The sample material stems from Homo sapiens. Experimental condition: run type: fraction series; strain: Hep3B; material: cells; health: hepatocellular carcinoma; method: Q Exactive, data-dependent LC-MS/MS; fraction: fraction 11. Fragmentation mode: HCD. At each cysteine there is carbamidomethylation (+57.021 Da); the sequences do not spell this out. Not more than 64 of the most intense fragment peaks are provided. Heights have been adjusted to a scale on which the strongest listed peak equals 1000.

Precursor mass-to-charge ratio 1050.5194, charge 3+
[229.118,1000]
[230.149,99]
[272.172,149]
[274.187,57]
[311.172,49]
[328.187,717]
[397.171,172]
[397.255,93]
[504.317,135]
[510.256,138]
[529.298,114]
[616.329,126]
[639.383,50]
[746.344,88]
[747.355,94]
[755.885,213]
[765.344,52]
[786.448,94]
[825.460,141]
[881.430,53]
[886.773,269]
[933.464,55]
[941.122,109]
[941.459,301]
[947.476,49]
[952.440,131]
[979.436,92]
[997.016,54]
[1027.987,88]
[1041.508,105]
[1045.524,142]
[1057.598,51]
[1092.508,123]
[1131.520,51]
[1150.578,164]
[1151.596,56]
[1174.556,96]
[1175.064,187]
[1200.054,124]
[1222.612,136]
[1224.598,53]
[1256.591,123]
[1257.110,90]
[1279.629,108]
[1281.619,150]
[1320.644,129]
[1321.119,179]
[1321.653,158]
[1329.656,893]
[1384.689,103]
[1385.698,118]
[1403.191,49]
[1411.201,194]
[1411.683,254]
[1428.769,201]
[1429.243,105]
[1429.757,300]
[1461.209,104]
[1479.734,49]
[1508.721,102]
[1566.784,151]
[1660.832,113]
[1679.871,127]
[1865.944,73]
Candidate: DIVYPNVEESHWLSSLESTHWLEHIK picked at isotope +1
Assignment confidence: probable
Elemental formula: C144H210N36O44
Calculated mass: 3147.5302 Da
Backbone bonds with an ion: 14 of 25
Protein's organism: Homo sapiens
Order not shown by the fragments: D1-I2, P5-V7, S10-H11, S15-L16, S18-H20, L22-E23, H24-K26
Peak annotations: b2 229.118, internal PNV 311.172, b3 328.187, y3 397.255, y5 639.383, y6 825.460, y15²⁺ 933.464, y23³⁺ 941.122, y23³⁺+i 941.459, b9-H2O 1041.508, y17²⁺ 1045.524, y9 1150.578, y19²⁺ 1174.556, y19²⁺+i 1175.064, y10 1279.629, y22-H2O²⁺ 1320.644, y22-NH3²⁺ 1321.119, y22²⁺ 1329.656, y23²⁺ 1411.201, y12 1479.734, y25-NH3²⁺ 1508.721, y13 1566.784, y14 1679.871, y15 1865.944